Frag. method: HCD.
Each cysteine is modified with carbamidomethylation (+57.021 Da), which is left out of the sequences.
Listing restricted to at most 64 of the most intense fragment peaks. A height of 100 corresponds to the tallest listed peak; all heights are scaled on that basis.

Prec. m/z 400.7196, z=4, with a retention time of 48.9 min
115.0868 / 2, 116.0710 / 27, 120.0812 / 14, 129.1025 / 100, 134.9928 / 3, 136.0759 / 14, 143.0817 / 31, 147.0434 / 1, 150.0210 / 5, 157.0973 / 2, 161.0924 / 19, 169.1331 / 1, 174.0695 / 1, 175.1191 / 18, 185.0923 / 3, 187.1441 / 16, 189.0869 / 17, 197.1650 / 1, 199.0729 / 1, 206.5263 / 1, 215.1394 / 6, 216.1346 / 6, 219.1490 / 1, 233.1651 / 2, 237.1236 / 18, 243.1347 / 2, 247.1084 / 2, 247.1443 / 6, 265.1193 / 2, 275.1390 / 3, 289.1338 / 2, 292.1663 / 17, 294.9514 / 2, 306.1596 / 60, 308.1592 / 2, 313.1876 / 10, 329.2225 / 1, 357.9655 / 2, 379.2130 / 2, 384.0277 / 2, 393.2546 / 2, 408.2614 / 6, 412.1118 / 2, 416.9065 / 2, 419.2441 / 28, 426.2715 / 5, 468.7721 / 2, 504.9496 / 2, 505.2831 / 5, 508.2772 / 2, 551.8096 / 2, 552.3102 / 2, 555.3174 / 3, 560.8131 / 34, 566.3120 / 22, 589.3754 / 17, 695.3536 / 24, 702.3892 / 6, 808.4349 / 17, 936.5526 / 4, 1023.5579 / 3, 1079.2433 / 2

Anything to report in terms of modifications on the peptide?
No.

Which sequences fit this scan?
STYKPSKLEFLMR
Confidence in the match: near certain
Also possible: n/a

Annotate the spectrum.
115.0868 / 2 unknown, 116.0710 / 27 unknown, 120.0812 / 14 imm(F), 129.1025 / 100 unknown, 134.9928 / 3 unknown, 136.0759 / 14 imm(Y), 143.0817 / 31 unknown, 147.0434 / 1 unknown, 150.0210 / 5 unknown, 157.0973 / 2 int(PS-CO), 161.0924 / 19 a2+, 169.1331 / 1 unknown, 174.0695 / 1 unknown, 175.1191 / 18 y1+, 185.0923 / 3 int(PS), 187.1441 / 16 unknown, 189.0869 / 17 b2+, 197.1650 / 1 unknown, 199.0729 / 1 unknown, 206.5263 / 1 unknown, 215.1394 / 6 int(LE-CO), 216.1346 / 6 int(SK), 219.1490 / 1 unknown, 233.1651 / 2 unknown, 237.1236 / 18 int(TY-CO), 243.1347 / 2 int(LE), 247.1084 / 2 int(TY-H2O), 247.1443 / 6 unknown, 265.1193 / 2 int(TY), 275.1390 / 3 unknown, 289.1338 / 2 y2-NH3+, 292.1663 / 17 int(YK), 294.9514 / 2 unknown, 306.1596 / 60 y2+, 308.1592 / 2 unknown, 313.1876 / 10 int(KPS), 329.2225 / 1 unknown, 357.9655 / 2 unknown, 379.2130 / 2 unknown, 384.0277 / 2 unknown, 393.2546 / 2 unknown, 408.2614 / 6 unknown, 412.1118 / 2 unknown, 416.9065 / 2 y10+++, 419.2441 / 28 y3+, 426.2715 / 5 int(PSKL), 468.7721 / 2 y7++, 504.9496 / 2 y12+++, 505.2831 / 5 unknown, 508.2772 / 2 unknown, 551.8096 / 2 y9-H2O++, 552.3102 / 2 y9-H2O++ isotope, 555.3174 / 3 int(PSKLE), 560.8131 / 34 y9++, 566.3120 / 22 y4+, 589.3754 / 17 unknown, 695.3536 / 24 y5+, 702.3892 / 6 unknown, 808.4349 / 17 y6+, 936.5526 / 4 unknown, 1023.5579 / 3 y8+, 1079.2433 / 2 unknown

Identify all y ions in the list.
y1, y2, y3, y4, y5, y6, y7, y8, y9, y10 and y12.